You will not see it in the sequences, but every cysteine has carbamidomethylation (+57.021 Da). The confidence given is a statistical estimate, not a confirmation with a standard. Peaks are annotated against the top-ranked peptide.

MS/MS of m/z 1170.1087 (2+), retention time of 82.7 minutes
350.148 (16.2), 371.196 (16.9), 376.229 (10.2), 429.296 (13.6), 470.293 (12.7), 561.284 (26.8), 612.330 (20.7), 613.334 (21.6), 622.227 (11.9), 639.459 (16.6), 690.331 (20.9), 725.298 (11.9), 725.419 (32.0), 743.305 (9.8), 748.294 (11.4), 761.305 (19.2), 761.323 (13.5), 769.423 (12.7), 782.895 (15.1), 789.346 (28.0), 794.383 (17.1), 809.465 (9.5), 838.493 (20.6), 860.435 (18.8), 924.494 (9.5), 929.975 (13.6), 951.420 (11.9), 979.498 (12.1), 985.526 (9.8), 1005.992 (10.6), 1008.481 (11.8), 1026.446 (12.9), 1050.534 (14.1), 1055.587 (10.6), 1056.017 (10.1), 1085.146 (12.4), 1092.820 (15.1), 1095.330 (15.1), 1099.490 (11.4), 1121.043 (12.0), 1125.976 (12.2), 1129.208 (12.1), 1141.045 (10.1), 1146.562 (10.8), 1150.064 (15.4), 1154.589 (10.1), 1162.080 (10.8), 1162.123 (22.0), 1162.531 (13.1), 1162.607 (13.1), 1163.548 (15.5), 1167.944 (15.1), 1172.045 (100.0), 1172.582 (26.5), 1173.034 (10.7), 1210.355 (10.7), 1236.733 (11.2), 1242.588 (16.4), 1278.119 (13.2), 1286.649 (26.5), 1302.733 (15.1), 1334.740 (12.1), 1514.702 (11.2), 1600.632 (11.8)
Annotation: y5 = 561.284, y6 = 690.331, b3 = 371.196, b5 = 612.330, b6 = 725.419, b7 = 838.493
Best match: QLELQILSEPIQAWEGEDIK (good, 85%); or another sequence or form (speculative, 15%)
PTMs: none; Chemical formula: C105H167N25O35; Error: -1.2 ppm; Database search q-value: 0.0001; Protein match: Rho guanine nucleotide exchange factor 6 (ARHGEF6, Q15052); Species: Homo sapiens; Neutral mass: 2338.203 Da

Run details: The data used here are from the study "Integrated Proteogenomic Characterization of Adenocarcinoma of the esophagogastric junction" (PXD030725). The sample was obtained from Homo sapiens. Conditions of this sample: material: esophagogastric junction tissue. The digestion used trypsin. Spectrometer: autoflex.